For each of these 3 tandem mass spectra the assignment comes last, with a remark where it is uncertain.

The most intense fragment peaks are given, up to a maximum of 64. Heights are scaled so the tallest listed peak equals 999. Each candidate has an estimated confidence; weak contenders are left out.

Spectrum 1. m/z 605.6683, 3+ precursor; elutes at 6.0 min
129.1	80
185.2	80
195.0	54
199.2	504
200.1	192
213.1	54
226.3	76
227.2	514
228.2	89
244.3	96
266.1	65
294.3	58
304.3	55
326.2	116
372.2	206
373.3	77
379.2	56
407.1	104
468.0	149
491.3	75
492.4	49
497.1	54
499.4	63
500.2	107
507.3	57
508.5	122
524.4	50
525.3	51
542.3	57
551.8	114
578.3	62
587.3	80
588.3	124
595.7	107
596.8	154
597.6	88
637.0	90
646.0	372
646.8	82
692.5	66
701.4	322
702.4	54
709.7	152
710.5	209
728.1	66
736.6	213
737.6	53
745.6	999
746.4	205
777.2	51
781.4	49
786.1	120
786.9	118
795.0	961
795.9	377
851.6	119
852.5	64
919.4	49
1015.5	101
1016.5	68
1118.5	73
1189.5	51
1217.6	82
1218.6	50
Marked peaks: {"y3": 372.2, "y4": 500.2, "y7": 781.4, "y9": 1015.5, "y9++": 508.5, "y10++": 551.8, "y11": 1189.5, "y11++": 595.7, "y12++": 646.0, "y13++": 709.7, "y14++": 745.6, "y15++": 795.0, "y16++": 851.6, "b2": 227.2, "b3": 326.2, "b5": 525.3, "y1-H2O": 129.1, "y9-H2O++": 499.4, "y12-H2O++": 637.0, "y14-H2O++": 736.6, "y15-H2O++": 786.1, "b4-H2O": 379.2, "b5-H2O": 507.3, "a2": 199.2}
Proposed peptides:
#1 LLVAQTSSPHSGHKPQK (very high, 99%)

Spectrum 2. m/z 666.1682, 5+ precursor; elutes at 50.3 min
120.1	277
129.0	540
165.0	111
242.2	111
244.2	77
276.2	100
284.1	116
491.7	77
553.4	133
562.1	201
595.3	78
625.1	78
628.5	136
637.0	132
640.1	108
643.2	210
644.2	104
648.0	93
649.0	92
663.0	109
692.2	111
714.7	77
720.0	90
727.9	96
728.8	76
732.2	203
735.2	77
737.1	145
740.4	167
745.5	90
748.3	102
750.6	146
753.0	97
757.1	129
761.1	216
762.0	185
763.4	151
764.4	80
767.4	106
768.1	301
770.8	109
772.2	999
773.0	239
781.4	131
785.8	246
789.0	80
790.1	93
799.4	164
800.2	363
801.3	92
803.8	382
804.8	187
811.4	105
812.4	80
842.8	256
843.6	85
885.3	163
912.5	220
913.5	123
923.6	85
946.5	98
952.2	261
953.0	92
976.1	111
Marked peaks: no ion series assigned
Proposed peptides: no confident match

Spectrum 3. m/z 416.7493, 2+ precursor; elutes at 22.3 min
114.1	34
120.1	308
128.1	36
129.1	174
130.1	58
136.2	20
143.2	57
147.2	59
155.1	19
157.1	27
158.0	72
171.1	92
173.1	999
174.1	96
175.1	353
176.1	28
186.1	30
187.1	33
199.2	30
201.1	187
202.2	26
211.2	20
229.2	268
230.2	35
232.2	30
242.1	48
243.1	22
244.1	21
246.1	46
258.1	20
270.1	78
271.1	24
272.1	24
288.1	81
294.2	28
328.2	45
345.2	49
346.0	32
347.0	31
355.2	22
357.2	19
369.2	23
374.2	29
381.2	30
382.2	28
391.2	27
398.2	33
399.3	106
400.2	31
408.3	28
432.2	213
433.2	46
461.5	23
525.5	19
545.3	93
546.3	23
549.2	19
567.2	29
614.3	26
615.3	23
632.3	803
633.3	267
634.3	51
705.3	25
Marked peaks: {"y1": 175.1, "y2": 246.1, "y3": 345.2, "y4": 432.2, "y5": 545.3, "y6": 632.3, "b2": 201.1, "b3": 288.1, "y1-H2O": 157.1, "y2-NH3": 229.2, "y3-NH3": 328.2, "y6-H2O": 614.3, "b3-H2O": 270.1, "a2": 173.1, "y4 M+1": 433.2, "y5 M+1": 546.3, "y6 M+1": 633.3}
Proposed peptides:
#1 SISISVAR (high, 90%)

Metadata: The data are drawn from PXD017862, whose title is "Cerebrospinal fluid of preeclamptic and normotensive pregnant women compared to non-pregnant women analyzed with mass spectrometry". The sample was prepared from Homo sapiens. Recorded for this sample: material: cerebrospinal fluid; clinical group: non-pregnant. Digestion protease: trypsin. Instrument and fragmentation method: Orbitrap Fusion Lumos, HCD. Fragment masses are of low resolution, good to about 0.5 m/z.